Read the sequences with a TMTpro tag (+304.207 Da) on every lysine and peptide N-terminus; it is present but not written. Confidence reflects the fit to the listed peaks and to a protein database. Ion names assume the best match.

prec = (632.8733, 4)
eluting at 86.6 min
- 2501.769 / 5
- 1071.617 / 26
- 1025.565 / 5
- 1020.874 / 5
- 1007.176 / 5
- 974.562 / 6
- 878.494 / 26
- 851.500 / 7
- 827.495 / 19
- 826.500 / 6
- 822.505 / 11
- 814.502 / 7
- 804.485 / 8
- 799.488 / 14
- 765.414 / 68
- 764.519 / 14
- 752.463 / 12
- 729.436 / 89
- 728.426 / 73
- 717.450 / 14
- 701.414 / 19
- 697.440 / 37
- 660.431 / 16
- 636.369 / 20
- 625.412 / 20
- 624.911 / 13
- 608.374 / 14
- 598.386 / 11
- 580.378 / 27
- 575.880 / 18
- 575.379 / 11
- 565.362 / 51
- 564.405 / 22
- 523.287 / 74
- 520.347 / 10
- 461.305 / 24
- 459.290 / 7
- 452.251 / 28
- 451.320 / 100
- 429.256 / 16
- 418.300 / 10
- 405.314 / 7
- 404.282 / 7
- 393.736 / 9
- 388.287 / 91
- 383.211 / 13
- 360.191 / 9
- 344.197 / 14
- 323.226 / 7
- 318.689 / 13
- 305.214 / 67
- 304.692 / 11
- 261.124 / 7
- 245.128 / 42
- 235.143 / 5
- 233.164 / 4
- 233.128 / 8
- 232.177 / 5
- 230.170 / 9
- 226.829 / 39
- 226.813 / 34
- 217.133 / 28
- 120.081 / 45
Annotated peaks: {"y1 +K": 451.320, "y2 +N": 565.362, "y3 +Y": 728.426, "y4 +V": 827.495, "y5 +F": 974.562, "y6 +P": 1071.617, "y7(2+) +K": 752.463, "b1 +M[Oxidation]": 452.251, "b2 +A": 523.287, "b3 +L": 636.369, "b4 +E": 765.414, "b5 +L": 878.494, "b6 +F": 1025.565, "b7(2+) +K": 729.436, "b9(2+) +PF": 851.500, "b2-CH4SO": 459.290, "b4-CH4SO": 701.414, "b5-CH4SO": 814.502, "a3": 608.374, "PF-CO internal": 217.133, "PF internal": 245.128, "PFV internal": 344.197, "FK internal": 580.378, "ELFK internal": 822.505, "Imm-F": 120.081, "tag ion": 305.214}
Top hit: M[Oxidation]ALELFKPFVYNK (confidence 99%)
Formula: C102[13C]21H193N19[15N]6O28S; Error: -2.1 ppm; Matched intensity: 61%; From protein: DNA-directed RNA polymerase subunit beta' (rpoC, Q6MJ10); Location: 372-384; Organism: Bdellovibrio bacteriovorus; Residues the ladder does not order: none

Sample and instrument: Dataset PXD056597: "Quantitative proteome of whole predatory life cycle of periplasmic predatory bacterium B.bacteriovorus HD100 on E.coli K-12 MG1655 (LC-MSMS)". The sample derives from Bdellovibrio bacteriovorus HD100. Sample conditions: strain: HD100 and K-12 MG1655; material: cell pellet; genotype: wild type; medium: Ca/HEPES buffer. Enzyme used for proteolysis: trypsin. The data come from Orbitrap Fusion Lumos.